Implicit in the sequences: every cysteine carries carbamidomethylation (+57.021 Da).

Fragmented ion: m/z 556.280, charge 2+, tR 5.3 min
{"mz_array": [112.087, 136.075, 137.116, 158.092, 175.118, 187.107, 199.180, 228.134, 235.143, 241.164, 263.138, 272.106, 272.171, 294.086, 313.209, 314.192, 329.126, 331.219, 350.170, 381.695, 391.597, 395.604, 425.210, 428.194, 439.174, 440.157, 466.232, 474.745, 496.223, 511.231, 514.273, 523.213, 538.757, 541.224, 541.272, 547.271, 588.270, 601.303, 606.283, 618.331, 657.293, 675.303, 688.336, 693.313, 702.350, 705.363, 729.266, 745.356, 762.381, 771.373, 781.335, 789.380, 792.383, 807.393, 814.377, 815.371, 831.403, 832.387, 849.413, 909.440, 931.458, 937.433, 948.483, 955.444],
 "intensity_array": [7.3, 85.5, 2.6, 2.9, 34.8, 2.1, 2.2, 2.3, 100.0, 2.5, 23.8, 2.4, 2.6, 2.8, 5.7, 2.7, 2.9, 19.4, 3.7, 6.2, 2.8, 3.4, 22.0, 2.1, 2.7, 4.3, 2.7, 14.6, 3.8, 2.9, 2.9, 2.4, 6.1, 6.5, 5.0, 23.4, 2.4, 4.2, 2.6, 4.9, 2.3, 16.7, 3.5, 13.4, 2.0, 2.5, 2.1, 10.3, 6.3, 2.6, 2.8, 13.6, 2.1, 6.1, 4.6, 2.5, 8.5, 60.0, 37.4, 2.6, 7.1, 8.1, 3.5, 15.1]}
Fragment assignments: y1 175.118, y2 331.219, y5 618.331, y6 705.363, y7 762.381, y7++ 381.695, y8 849.413, y8++ 425.210, y9 948.483, y9++ 474.745, b2 263.138, b3 350.170, b8 781.335, b9 937.433, y1-NH3 158.092, y2-H2O 313.209, y2-NH3 314.192, y4-NH3 514.273, y5-NH3 601.303, y6-NH3 688.336, y7-NH3 745.356, y8-H2O 831.403, y8-NH3 832.387, y9-NH3 931.458, y9-NH3++ 466.232, a2 235.143, a9 909.440, precursor-H2O++ 547.271, int. VS 187.107, Imm-R-NH3 112.087, Imm-Y 136.075
Candidate peptides:
- YVSGSSAERR - 90%
PTMs: none
Matched intensity: 78%
Backbone bonds with an ion: 7 of 9
Source protein: Rhomboid domain-containing protein 2 (RHBDD2, Q6NTF9)
Position in protein: 231-240
Species: Homo sapiens
Observed mass: 1110.545 Da
Stretches of unproven order: S6-E8

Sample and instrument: The sample analysed here came from Homo sapiens. Recorded for this sample: strain: HEK293; material: cells; extract: total proteome; method: SILAC labelling; fraction: 14. Protein cleavage by trypsin. Dissociation method: HCD.